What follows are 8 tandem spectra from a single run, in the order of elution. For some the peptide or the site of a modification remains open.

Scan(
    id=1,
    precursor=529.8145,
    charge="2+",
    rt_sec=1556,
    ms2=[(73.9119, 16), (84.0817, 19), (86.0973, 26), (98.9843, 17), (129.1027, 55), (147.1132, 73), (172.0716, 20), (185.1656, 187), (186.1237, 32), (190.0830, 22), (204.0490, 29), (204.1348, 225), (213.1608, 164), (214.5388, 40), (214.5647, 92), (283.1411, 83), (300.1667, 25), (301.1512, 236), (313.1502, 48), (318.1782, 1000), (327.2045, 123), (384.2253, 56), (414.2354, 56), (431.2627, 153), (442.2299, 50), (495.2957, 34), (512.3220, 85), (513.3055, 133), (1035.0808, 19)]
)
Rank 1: KGDIVQASLK (highly likely)
Mods: none
Molecular formula: C46H83N13O15
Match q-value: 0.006
From protein: Uncharacterized protein (PF3D7_1347600, C0H5H7)
Fragment matches: 147.1132 -> y1 | 186.1237 -> b2 | 301.1512 -> b3 | 414.2354 -> b4 | 513.3055 -> b5 | 129.1027 -> y1-18 | 283.1411 -> b3-18 | 495.2957 -> b5-18 | 84.0817 -> imm. K-17 | 86.0973 -> imm. L/I

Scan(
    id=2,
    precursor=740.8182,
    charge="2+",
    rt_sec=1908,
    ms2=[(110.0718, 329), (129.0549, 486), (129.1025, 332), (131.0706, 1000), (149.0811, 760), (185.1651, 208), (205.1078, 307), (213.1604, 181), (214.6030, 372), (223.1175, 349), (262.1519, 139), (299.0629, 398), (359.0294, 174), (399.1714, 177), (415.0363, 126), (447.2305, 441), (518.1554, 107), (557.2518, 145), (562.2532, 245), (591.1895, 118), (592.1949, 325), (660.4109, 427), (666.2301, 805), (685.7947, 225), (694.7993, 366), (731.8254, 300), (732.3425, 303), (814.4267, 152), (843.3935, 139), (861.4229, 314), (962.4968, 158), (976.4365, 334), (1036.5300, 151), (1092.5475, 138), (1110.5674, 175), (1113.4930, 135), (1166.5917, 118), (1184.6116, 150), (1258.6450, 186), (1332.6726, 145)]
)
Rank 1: none found

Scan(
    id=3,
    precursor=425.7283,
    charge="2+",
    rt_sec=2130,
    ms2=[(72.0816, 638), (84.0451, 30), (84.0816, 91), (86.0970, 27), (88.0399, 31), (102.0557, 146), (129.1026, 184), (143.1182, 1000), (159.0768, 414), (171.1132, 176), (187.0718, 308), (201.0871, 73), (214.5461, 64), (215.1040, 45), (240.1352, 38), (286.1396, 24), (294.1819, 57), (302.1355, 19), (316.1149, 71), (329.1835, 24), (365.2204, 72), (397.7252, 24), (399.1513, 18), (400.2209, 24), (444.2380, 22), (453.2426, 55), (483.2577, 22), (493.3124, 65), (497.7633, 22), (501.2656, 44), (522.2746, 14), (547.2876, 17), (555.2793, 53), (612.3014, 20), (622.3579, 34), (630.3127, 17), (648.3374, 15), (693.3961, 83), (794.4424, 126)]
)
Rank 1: no confident match

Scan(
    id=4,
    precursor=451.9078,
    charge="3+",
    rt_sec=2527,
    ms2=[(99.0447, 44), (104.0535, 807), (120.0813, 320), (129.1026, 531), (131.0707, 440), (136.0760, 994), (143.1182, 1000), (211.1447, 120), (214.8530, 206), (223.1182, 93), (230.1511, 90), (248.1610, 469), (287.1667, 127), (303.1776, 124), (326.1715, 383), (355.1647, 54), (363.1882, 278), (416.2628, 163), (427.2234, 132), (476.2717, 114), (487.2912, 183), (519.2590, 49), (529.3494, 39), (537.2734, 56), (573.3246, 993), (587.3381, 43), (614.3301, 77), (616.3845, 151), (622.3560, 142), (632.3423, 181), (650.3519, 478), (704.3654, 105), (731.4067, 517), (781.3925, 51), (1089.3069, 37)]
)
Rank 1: KGISTYMPIDTK (almost certain)
Mods: none
Molecular formula: C60H100N14O19S
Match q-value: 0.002
From protein: Cytoadherence linked asexual protein 9 (PF3D7_0935800, Q8I2G2)
Fragment matches: 248.1610 -> y2 | 363.1882 -> y3 | 476.2717 -> y4 | 573.3246 -> y5 | 287.1667 -> y5^2 | 704.3654 -> y6 | 487.2912 -> b5 | 650.3519 -> b6 | 781.3925 -> b7 | 129.1026 -> y1-18 | 230.1511 -> y2-18 | 632.3423 -> b6-18 | 622.3560 -> a6 | 211.1447 -> internal PI | 326.1715 -> internal PID | 104.0535 -> imm. M | 136.0760 -> imm. Y

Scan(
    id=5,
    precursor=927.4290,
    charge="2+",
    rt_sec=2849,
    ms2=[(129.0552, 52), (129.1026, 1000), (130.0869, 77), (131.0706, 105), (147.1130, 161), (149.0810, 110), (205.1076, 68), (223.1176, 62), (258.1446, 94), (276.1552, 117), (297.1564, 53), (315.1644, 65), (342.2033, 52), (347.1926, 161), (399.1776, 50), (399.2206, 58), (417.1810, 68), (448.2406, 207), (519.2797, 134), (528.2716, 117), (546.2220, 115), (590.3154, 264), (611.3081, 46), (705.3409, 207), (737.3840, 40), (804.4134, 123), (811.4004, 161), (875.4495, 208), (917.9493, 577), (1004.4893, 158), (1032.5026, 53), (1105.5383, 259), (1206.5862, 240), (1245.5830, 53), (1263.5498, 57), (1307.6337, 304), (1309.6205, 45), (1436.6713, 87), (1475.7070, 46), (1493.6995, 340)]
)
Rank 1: unidentified

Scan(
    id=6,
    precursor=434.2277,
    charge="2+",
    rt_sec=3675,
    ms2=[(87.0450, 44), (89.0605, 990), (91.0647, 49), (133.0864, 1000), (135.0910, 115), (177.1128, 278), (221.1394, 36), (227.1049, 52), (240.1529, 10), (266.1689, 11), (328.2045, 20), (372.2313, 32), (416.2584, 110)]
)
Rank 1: no peptide assigned

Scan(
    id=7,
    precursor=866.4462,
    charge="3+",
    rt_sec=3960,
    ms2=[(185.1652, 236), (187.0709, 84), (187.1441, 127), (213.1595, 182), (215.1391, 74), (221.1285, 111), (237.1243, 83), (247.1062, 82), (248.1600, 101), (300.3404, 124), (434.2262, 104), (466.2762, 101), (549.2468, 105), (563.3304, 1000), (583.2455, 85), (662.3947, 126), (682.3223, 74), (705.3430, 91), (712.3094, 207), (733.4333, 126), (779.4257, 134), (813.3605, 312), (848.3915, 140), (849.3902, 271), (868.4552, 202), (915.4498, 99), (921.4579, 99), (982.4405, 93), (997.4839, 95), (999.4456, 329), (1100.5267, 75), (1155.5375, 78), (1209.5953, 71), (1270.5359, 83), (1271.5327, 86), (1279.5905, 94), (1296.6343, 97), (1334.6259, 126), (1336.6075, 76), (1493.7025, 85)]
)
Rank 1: unidentified

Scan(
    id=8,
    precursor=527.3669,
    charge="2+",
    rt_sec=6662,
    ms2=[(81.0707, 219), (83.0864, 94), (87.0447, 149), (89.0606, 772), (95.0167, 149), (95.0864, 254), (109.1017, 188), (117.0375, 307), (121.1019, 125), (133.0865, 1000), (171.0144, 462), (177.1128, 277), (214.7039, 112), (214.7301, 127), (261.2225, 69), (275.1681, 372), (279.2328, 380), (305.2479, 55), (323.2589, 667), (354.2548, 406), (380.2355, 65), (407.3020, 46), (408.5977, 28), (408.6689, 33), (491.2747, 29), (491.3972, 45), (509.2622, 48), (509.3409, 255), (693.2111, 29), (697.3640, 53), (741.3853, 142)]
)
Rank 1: unidentified

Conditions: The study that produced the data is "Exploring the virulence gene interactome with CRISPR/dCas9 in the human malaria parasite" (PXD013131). The specimen is from Plasmodium falciparum 3D7. Sample details: strain: 3D7. Proteolytic enzyme: trypsin. How were the spectra acquired? On Q Exactive HF-X, using HCD.